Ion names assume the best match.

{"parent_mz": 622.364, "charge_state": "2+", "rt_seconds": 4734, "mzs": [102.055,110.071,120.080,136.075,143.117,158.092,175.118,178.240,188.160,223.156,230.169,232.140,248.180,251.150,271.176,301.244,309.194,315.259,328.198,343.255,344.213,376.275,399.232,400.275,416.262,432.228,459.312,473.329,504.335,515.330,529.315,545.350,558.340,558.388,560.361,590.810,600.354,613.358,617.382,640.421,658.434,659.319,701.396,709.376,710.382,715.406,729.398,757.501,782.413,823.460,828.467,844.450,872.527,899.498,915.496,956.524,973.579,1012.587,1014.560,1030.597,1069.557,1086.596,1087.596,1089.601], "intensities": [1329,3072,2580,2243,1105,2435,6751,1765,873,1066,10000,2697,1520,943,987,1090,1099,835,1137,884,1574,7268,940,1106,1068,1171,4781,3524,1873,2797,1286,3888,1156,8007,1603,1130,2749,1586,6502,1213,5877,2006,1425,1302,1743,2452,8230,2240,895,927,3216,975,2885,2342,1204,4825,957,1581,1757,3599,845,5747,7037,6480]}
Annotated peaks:
mz,ion
102.055,imm E
158.092,y1-NH3
175.118,y1
230.169,tag ion
271.176,y2-NH3
328.198,y3-NH3
399.232,y4-NH3
400.275,b2
416.262,y4
515.330,y5
529.315,b3
600.354,b4
613.358,parent-H2O 2+
715.406,y7
729.398,b5
828.467,b6
844.450,y8
899.498,b7
956.524,b8
Sequence: [+229.1629]-GLEAEVAGLR
Probability: 99%
Mods: a TMT 6/10/11-plex tag on the N-terminus | Calculated mass: 1242.7135 Da | Share of listed intensity explained: 33% | Cleavages seen: 8 of 9 | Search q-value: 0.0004 | Source protein: Myosin heavy chain 14 (MYH14, A0ABI8A7B1) | Neutral mass: 1242.713 Da | Residues the ladder does not order: G1-L2

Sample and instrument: Sample origin: Felis catus. Recorded for this sample: material: kidney cortex. The protein sample was treated with trypsin for digestion. The instrument in this experiment was Orbitrap Fusion Lumos.